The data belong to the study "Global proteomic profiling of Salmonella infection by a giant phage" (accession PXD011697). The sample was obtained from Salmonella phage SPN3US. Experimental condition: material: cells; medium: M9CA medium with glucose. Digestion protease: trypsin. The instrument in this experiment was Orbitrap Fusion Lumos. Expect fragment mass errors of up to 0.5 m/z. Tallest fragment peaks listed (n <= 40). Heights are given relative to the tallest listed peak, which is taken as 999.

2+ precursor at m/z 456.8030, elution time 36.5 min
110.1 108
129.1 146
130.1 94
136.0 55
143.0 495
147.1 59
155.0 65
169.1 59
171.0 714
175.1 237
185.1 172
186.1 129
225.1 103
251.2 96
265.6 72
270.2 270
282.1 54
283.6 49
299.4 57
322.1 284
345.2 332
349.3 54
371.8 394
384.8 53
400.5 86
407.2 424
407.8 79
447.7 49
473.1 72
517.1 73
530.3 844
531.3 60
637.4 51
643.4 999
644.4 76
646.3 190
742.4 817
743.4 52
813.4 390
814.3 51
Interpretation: VAVIK[+57.0215]AVR
Certainty: 90%
Also possible: none
Calculated monoisotopic mass: 911.5916 Da
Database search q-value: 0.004
Fragment annotation: 643.4 -> y5+ | 530.3 -> y4+ | 742.4 -> y6+ | 171.0 -> b2+ | 143.0 -> a2+ | 407.2 -> y7++ | 371.8 -> y6++ | 813.4 -> y7+ | 345.2 -> y3+ | 322.1 -> y5++ | 270.2 -> b3+ | 175.1 -> y1+ | 644.4 -> y5+ isotope | 265.6 -> y4++ | 531.3 -> y4+ isotope | 743.4 -> y6+ isotope | 814.3 -> y7+ isotope | 447.7 -> prec-H2O++